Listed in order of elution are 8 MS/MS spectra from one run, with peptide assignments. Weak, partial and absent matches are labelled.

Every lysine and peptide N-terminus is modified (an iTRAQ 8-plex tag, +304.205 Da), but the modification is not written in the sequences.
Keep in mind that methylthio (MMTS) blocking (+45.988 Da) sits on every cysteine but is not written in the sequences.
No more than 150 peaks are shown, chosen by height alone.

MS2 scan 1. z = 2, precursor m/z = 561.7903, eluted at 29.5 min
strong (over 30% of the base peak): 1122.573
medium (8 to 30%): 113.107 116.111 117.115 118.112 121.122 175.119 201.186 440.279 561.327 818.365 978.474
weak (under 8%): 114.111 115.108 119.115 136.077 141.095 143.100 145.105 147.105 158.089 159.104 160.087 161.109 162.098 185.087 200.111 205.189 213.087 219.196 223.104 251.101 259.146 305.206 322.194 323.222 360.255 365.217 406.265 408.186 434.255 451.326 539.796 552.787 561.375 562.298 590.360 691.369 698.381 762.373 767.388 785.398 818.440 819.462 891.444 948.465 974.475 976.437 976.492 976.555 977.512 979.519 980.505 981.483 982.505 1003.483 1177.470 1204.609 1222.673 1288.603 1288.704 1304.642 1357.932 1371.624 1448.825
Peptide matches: not identified

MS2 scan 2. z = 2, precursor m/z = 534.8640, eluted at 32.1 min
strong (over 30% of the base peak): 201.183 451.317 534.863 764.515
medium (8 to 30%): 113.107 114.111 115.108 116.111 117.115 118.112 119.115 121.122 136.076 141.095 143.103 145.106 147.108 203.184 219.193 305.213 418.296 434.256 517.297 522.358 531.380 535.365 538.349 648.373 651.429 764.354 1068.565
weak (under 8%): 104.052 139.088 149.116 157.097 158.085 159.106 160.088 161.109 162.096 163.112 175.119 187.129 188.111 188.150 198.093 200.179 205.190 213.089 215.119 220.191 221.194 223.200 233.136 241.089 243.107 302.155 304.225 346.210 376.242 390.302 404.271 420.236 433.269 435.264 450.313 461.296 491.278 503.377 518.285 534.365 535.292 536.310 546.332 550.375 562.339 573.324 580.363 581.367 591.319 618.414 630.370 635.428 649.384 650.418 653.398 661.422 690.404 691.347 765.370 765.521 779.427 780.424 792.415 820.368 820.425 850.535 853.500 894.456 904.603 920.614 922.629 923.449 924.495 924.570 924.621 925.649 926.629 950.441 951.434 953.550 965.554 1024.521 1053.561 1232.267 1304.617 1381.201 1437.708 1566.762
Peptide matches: no confident match

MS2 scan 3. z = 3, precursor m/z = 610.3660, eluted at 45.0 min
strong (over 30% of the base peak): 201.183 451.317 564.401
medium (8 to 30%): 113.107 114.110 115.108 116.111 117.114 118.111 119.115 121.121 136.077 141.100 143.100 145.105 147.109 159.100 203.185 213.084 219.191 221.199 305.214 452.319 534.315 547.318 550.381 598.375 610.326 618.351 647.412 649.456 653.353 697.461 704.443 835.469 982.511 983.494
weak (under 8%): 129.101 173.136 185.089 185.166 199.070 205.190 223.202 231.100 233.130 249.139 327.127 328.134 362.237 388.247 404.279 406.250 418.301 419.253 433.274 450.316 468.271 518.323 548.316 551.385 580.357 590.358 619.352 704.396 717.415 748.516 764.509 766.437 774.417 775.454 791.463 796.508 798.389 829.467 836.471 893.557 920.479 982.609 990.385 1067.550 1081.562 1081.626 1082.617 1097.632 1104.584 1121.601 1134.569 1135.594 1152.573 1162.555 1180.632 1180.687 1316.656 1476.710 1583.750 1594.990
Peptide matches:
#1 YGQISEVVVVK | 90%
Fragment ions: 451.317 y1, 550.381 y2, 649.456 y3, 748.516 y4, 468.271 b1, 653.353 b3, 766.437 b4, 982.511 b6, 1081.562 b7, 1180.632 b8, 580.357 y8-NH3²⁺, 835.469 b5-H2O, 136.077 imm. Y, 113.107 reporter, 114.110 reporter, 115.108 reporter, 116.111 reporter, 117.114 reporter, 118.111 reporter, 119.115 reporter, 121.121 reporter, 452.319 y1 13C, 551.385 y2 13C, 836.471 b5-H2O 13C

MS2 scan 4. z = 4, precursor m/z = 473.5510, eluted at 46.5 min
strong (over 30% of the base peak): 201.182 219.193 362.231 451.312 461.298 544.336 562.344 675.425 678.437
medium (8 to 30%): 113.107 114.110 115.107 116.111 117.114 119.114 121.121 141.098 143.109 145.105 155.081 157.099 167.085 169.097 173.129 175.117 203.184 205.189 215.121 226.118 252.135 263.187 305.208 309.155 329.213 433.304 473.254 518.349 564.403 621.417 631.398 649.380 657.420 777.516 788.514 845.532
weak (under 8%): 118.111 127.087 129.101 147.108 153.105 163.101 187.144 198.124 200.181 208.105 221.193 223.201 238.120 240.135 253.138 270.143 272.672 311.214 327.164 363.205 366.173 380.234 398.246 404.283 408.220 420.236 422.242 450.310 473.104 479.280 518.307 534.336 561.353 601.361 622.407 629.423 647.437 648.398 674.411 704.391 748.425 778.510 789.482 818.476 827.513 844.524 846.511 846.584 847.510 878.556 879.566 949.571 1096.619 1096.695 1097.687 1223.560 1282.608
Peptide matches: no reliable match

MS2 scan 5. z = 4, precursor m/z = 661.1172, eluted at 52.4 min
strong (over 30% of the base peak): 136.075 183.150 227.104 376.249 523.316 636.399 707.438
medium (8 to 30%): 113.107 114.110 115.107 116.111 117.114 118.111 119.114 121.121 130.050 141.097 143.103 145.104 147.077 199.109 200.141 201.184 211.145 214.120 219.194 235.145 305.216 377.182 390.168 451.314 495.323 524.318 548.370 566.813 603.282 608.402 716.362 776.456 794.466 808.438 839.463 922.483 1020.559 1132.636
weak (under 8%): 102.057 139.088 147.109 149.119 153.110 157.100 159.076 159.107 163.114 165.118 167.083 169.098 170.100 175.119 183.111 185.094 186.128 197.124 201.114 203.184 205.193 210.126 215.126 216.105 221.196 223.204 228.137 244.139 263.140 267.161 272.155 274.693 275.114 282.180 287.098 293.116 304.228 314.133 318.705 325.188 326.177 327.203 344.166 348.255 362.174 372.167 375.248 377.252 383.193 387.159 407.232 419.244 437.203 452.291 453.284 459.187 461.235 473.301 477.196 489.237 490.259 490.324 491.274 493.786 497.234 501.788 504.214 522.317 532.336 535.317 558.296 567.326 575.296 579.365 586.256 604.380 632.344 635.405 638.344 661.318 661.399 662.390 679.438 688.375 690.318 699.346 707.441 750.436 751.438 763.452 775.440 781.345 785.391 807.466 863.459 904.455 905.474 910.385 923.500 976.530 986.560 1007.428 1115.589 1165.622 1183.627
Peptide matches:
#1 AFLASPEYVNLPINGNGKQ with an M+1 precursor | 90%
Fragment ions: 147.077 y1, 579.365 y2, 318.705 y3²⁺, 750.436 y4, 807.466 y5, 376.249 b1, 523.316 b2, 636.399 b3, 707.438 b4, 794.466 b5, 1020.559 b7, 1183.627 b8, 130.050 y1-NH3, 776.456 b5-H2O, 1165.622 b8-H2O, 348.255 a1, 495.323 a2, 608.402 a3, 679.438 a4, 159.076 internal-AS, 183.150 internal-LP-CO, 211.145 internal-LP, 214.120 internal-VN, 227.104 internal-PE, 235.145 internal-YV-CO, 263.140 internal-YV, 314.133 internal-SPE, 325.188 internal-NLP, 327.203 internal-VNL, 377.182 internal-YVN, 390.168 internal-PEY, 477.196 internal-SPEY, 490.324 internal-GK, 716.362 internal-PEYVNL, 136.075 imm. Y, 113.107 reporter, 114.110 reporter, 115.107 reporter, 116.111 reporter, 117.114 reporter, 118.111 reporter, 119.114 reporter, 121.121 reporter, 377.252 b1 13C, 524.318 b2 13C, 751.438 y4 13C

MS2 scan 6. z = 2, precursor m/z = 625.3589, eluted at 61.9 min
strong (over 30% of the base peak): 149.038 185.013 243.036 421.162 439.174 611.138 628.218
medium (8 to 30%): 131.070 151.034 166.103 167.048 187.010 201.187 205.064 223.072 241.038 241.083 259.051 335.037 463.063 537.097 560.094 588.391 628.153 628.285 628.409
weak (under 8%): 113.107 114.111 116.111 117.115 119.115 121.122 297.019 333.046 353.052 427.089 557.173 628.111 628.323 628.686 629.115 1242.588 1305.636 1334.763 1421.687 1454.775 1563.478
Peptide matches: unidentified

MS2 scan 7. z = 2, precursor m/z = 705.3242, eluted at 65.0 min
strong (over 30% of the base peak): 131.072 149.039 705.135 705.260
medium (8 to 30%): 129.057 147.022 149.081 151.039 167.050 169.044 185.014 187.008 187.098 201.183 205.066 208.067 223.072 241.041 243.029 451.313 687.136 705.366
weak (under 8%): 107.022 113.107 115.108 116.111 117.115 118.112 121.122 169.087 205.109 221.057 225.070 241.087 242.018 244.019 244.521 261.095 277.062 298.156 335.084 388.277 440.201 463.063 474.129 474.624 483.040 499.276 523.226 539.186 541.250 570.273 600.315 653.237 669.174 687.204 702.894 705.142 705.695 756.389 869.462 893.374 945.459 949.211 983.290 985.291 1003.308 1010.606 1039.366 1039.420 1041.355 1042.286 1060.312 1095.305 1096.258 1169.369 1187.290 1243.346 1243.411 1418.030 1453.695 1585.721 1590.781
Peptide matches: no reliable match

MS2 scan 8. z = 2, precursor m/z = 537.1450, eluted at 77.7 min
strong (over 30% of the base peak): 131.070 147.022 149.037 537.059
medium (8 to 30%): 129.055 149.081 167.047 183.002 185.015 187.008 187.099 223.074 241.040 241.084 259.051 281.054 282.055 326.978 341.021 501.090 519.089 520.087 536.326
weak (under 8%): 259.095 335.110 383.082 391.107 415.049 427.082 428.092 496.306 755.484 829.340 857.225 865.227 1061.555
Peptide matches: unassigned

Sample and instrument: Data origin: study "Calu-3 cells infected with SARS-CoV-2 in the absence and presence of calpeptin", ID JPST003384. The sample is from Homo sapiens. Conditions of this sample: strain: Calu-3; material: cells. Proteins were subjected to digestion with trypsin. The mass spectrometer was TripleTOF 5600.